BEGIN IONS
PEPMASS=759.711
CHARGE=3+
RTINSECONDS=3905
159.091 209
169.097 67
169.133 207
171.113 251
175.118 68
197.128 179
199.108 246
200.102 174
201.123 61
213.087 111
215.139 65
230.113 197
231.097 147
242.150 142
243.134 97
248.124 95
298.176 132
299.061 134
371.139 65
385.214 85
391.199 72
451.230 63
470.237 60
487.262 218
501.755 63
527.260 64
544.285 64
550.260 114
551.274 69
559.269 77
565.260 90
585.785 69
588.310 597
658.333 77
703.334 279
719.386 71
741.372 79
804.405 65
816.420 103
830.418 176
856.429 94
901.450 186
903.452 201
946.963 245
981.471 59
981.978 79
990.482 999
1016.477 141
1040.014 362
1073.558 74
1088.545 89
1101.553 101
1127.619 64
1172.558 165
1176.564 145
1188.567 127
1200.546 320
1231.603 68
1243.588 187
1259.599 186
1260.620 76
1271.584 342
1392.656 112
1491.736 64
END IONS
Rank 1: TPVSGQERFVWSSLDTPSQR
Confidence: very high
PTMs: none | Elemental formula: C99H153N29O33 | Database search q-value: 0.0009 | Protein match: Lymphocyte activation gene 3 protein (LAG3, P18627) | Taxon: Homo sapiens
Peak labels: 175.118 y1 +R | 487.262 y4 +PSQ | 588.310 y5 +T | 703.334 y6 +D | 816.420 y7 +L | 903.452 y8 +S | 990.482 y9 +S | 1176.564 y10 +W | 946.963 y16^2 | 1040.014 y18^2 +VS | 1088.545 y19^2 +P | 199.108 b2 +TP | 298.176 b3 +V | 501.755 b9^2 | 470.237 y4-NH3 | 981.471 y17-H2O^2 | 171.113 a2 | 169.133 internal-PV-CO | 197.128 internal-PV | 201.123 internal-SL | 159.091 W immonium | 981.978 y17-H2O^2 isotope

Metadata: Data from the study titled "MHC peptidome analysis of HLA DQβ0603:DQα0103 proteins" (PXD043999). Sampled organism(s): Homo sapiens. HLA class II DQB1*06:03:DQA1*01:03 proteins were purified from two EBV-transformed B cell lines and their bound peptides were identified by LC-MS/MS. The question is which HLA class I derived peptides are presented, in a line strongly reactive to a patient serum versus a weakly reactive one. The sample: material: EBV-transformed B cell line, HLA-DQ peptidome. These are peptides measured without any protease digest. Spectra were acquired by HCD fragmentation; the instrument was Q Exactive.